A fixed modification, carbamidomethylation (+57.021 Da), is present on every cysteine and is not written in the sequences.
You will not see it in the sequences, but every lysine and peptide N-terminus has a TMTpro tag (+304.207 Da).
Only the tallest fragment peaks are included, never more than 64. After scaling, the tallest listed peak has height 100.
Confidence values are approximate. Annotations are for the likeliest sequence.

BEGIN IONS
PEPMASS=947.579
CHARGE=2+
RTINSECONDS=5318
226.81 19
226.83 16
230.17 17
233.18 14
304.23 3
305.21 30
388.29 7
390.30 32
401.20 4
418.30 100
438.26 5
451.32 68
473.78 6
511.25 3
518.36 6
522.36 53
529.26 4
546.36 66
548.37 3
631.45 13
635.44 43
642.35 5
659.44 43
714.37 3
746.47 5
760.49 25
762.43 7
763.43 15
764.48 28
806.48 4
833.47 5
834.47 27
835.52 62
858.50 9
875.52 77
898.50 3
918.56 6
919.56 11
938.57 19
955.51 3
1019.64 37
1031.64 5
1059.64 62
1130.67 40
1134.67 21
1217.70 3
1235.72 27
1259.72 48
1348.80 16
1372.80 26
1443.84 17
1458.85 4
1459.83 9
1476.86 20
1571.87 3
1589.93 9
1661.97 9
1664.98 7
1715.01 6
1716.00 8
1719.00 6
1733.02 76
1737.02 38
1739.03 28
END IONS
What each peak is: y1 +K 451.32 | y2 +A 522.36 | y3 +L 635.44 | y4 +E 764.48 | y5 +A 835.52 | y7 +AI 1019.64 | y8 +D 1134.67 | y9 +T 1235.72 | y10 +L 1348.80 | y11 +Q 1476.86 | b1 +I 418.30 | b2 +Q 546.36 | b3 +L 659.44 | b4 +T 760.49 | b5 +D 875.52 | b7 +AI 1059.64 | b8 +A 1130.67 | b9 +E 1259.72 | b10 +L 1372.80 | b11 +A 1443.84 | y4-H2O 746.47 | y9-H2O 1217.70 | y11-H2O 1458.85 | y11-NH3 1459.83 | a1 390.30 | a2 518.36 | a3 631.45 | a7 1031.64 | p-H2O++ 938.57 | LTDA internal 401.20 | whole tag 305.21
Proposed peptides:
  IQLTDAIAELAK - 99%
Modifications: only the fixed ones | Chemical formula: C73[13C]14H150N16[15N]4O25 | Explained intensity: 72% | Precursor neutral mass: 1893.143 Da | Order not fixed by the main ion series: A6-I7

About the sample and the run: Protease for the digest: trypsin. Acquisition was done on Orbitrap Fusion Lumos.